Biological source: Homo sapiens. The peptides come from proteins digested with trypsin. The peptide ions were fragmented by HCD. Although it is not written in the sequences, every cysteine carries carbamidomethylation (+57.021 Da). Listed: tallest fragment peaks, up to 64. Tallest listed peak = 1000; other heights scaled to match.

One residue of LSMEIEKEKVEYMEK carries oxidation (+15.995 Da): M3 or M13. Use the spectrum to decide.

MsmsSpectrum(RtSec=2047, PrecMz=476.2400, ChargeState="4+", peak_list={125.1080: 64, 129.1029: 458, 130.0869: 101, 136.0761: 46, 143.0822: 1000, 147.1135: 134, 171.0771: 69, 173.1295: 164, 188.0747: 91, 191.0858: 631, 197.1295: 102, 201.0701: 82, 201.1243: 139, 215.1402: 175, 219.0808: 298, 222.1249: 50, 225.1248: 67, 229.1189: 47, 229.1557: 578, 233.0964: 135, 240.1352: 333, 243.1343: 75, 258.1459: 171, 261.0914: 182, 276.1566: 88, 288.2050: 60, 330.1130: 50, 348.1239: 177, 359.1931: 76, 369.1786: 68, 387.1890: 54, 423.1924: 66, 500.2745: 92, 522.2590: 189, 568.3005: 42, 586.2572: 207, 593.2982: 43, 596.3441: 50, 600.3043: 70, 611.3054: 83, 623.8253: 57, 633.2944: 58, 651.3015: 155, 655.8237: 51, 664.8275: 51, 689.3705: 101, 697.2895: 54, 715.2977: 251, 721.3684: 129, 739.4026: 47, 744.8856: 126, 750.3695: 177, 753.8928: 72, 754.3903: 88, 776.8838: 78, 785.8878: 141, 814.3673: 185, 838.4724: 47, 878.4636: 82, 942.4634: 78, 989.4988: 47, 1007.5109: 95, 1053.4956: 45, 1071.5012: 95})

The site turns out to be M13: LSMEIEKEKVEYM(ox)EK. The ions y4 at 586.2572, y5 at 715.2977 and y6 at 814.3673 fit M13 and not M3.

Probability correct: 0.99
Fragment annotation:
129.1029,y1-H2O
130.0869,y1-NH3
136.0761,imm(Y)
147.1135,y1
173.1295,a2
201.1243,b2
258.1459,y2-H2O
276.1566,y2
330.1130,int(SME-H2O)
348.1239,int(SME)
359.1931,y3-CH4SO
369.1786,int(EKE-H2O)
387.1890,int(EKE)
423.1924,y3
500.2745,int(EIEK)
522.2590,y4-CH4SO
586.2572,y4
600.3043,y9++
651.3015,y5-CH4SO
655.8237,y10-H2O++
664.8275,y10++
689.3705,y11-CH4SO++
697.2895,y5-H2O
715.2977,y5
721.3684,y11++
750.3695,y6-CH4SO
753.8928,y12-CH4SO++
754.3903,y12-CH4SO++ M+1
776.8838,y12-H2O++
785.8878,y12++
814.3673,y6
878.4636,y7-CH4SO
942.4634,y7
1007.5109,y8-CH4SO
1053.4956,y8-H2O
1071.5012,y8